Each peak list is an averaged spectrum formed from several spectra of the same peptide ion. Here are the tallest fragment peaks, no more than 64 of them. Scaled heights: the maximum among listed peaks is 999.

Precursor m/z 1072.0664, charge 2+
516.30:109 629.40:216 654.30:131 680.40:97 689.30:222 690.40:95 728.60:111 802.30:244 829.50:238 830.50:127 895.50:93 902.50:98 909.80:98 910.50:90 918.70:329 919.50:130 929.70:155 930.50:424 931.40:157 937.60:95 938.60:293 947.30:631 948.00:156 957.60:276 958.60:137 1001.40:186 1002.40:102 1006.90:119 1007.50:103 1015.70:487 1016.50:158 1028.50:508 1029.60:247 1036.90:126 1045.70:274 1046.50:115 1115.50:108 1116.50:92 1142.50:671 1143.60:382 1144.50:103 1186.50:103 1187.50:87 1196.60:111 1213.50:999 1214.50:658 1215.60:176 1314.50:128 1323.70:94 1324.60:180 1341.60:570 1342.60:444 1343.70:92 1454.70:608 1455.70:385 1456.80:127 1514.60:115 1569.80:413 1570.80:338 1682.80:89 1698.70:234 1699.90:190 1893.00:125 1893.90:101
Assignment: LHGHEDLQANAQTVLEVLR, firm
Mods: none; Molecular formula: C92H151N29O30; Cleavages seen: 14 of 18; Source protein: Bifunctional protein TrpGD (trpGD, P00904); Species: Escherichia coli
What each peak is:
516.30 y4
629.40 y5
829.50 y7
957.60 y8
1028.50 y9
1142.50 y10
1213.50 y11
1341.60 y12
1454.70 y13
1569.80 y14
1698.70 y15
918.70 y16++
1893.00 y17
947.30 y17++
1015.70 y18++
689.30 b6
802.30 b7
930.50 b8
1001.40 b9
1115.50 b10
1186.50 b11
1314.50 b12
1514.60 b14
1196.60 y11-NH3
1323.70 y12-H2O
1324.60 y12-NH3
902.50 a8
690.40 b6 isotope
830.50 y7 isotope
931.40 b8 isotope
958.60 y8 isotope
1002.40 b9 isotope
1029.60 y9 isotope
1116.50 b10 isotope
1143.60 y10 isotope
1187.50 b11 isotope
1214.50 y11 isotope
1342.60 y12 isotope
1455.70 y13 isotope
1570.80 y14 isotope
1893.90 y17 isotope

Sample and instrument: The sample originates from Escherichia coli. Peptide fragmentation: CID. The fragment scans are low resolution (about ±0.5 m/z).